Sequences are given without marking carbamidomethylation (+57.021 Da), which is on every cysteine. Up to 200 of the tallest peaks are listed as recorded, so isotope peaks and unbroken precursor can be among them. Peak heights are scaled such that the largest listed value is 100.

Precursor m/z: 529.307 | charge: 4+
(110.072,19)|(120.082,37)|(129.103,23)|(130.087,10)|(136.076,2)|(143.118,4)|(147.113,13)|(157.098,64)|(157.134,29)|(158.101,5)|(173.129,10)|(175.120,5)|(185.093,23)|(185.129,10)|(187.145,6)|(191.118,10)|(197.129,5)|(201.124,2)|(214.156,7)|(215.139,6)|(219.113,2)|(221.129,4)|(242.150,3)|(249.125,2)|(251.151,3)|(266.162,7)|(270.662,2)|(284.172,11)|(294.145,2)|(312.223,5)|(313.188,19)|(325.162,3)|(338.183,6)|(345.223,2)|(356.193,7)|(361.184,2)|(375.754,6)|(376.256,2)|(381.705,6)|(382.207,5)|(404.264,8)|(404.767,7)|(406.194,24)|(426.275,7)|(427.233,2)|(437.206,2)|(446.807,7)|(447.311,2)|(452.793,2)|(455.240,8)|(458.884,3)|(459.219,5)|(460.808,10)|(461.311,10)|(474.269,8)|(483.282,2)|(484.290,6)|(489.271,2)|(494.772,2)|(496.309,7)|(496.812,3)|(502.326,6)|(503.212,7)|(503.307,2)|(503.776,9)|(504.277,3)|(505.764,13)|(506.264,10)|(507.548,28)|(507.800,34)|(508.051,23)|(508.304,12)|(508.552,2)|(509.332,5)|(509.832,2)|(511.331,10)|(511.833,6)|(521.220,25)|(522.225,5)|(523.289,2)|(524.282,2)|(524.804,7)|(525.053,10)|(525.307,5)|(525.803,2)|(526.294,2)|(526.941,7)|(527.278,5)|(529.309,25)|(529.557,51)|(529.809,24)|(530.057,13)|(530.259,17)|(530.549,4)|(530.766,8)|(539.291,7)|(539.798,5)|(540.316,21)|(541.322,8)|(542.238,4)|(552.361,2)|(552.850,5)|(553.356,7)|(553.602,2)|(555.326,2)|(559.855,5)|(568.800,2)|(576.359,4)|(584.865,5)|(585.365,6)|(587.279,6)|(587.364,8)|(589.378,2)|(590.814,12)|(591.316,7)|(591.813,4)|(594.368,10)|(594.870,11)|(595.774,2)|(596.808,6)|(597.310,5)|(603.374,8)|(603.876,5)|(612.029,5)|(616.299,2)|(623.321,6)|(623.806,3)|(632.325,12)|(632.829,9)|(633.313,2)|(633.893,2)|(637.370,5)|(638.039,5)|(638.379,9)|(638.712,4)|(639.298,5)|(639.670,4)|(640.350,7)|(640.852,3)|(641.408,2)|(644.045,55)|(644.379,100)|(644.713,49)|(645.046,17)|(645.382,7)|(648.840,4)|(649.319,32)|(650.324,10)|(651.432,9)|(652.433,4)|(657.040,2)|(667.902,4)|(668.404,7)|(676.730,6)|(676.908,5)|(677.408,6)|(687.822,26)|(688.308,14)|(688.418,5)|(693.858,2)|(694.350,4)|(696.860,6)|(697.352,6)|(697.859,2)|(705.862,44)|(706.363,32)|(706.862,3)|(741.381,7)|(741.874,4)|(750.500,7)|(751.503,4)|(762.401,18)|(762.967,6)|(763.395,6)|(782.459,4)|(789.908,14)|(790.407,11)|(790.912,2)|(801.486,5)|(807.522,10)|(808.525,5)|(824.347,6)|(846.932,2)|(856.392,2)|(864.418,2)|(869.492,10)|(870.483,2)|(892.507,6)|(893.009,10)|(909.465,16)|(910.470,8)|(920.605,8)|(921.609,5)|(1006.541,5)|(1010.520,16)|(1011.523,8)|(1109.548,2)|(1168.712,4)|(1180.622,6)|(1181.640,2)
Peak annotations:
mz,ion
147.113,y1
406.194,y4
521.220,y5
649.319,y6
325.162,y6++
762.401,y7
381.705,y7++
909.465,y8
455.240,y8++
1010.520,y9
505.764,y9++
1180.622,y11
590.814,y11++
640.350,y12++
427.233,y12+++
644.045,y18+++
483.282,y18++++
507.548,y19++++
185.093,b2
496.309,b10++
552.850,b11++
603.374,b12++
676.908,b13++
129.103,y1-H2O
130.087,y1-NH3
503.212,y5-H2O
594.368,b12-H2O++
667.902,b13-H2O++
157.098,a2
524.804,p-H2O++++
525.053,p-NH3++++
529.309,p++++
552.361,PKRGL internal
651.432,PKRGLV internal
120.082,imm. F
158.101,a2 isotope
382.207,y7++ isotope
496.812,b10++ isotope
506.264,y9++ isotope
507.800,y19++++ isotope
508.051,y19++++ 2nd isotope
508.304,y19++++ 3rd isotope
522.225,y5 isotope
525.307,p-NH3++++ isotope
529.557,p++++ isotope
529.809,p++++ 2nd isotope
530.057,p++++ 3rd isotope
591.316,y11++ isotope
591.813,y11++ 2nd isotope
594.870,b12-H2O++ isotope
603.876,b12++ isotope
640.852,y12++ isotope
644.379,y18+++ isotope
644.713,y18+++ 2nd isotope
645.046,y18+++ 3rd isotope
650.324,y6 isotope
652.433,PKRGLV internal isotope
668.404,b13-H2O++ isotope
677.408,b13++ isotope
910.470,y8 isotope
1011.523,y9 isotope
Candidate peptides:
1) SPPKRGLVVGITFIKDSGDK, probability 0.99
Mods: none
Formula: C95H160N26O28
From protein: KICSTOR complex protein kaptin (KPTN, Q9Y664)
Position in protein: 89-108
Species: Homo sapiens
Stretches of unproven order: P3-V8, S17-D19

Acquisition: The sample comes from Homo sapiens. Digested with trypsin. The technique used to fragment the peptides was HCD.